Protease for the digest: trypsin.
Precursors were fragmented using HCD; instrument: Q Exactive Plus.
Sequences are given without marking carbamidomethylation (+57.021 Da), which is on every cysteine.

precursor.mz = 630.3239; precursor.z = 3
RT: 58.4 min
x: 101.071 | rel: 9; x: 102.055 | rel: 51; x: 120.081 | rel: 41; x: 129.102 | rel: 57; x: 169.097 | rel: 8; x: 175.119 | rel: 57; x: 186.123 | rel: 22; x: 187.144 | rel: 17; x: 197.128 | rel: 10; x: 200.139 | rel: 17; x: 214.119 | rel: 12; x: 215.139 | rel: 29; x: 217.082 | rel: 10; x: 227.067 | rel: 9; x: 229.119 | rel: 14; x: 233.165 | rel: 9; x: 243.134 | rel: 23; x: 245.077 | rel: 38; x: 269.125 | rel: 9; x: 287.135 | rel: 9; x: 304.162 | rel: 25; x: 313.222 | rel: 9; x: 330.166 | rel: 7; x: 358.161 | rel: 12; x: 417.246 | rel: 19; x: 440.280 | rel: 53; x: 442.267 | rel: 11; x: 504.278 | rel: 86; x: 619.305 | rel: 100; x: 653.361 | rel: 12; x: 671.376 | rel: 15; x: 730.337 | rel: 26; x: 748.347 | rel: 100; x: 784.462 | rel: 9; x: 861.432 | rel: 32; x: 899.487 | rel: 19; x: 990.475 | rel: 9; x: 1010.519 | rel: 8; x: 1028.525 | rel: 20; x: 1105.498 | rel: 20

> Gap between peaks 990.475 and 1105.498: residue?
The interval measures 115.023 and matches aspartate (D), residue mass 115.027.

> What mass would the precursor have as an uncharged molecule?
Subtract 1.00728 from the m/z and multiply the result by 3: 1887.950 Da.

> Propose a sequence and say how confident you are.
AKLEQTLDELEDSLER
How sure: high, 99%
Competing matches: -

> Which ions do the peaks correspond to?
175.119 [y1 +R], 304.162 [y2 +E], 417.246 [y3 +L], 504.278 [y4 +S], 619.305 [y5 +D], 748.347 [y6 +E], 861.432 [y7 +L], 990.475 [y8 +E], 1105.498 [y9 +D], 200.139 [b2 +AK], 313.222 [b3 +L], 442.267 [b4 +E], 671.376 [b6 +QT], 784.462 [b7 +L], 899.487 [b8 +D], 1028.525 [b9 +E], 287.135 [y2-NH3], 730.337 [y6-H2O], 653.361 [b6-H2O], 1010.519 [b9-H2O], 187.144 [int. TL-CO], 197.128 [int. TL-H2O], 215.139 [int. TL], 217.082 [int. DE-CO], 227.067 [int. DE-H2O], 229.119 [int. LD], 243.134 [int. LE], 245.077 [int. DE], 330.166 [int. TLD], 358.161 [int. LDE], 101.071 [Q immonium], 102.055 [E immonium]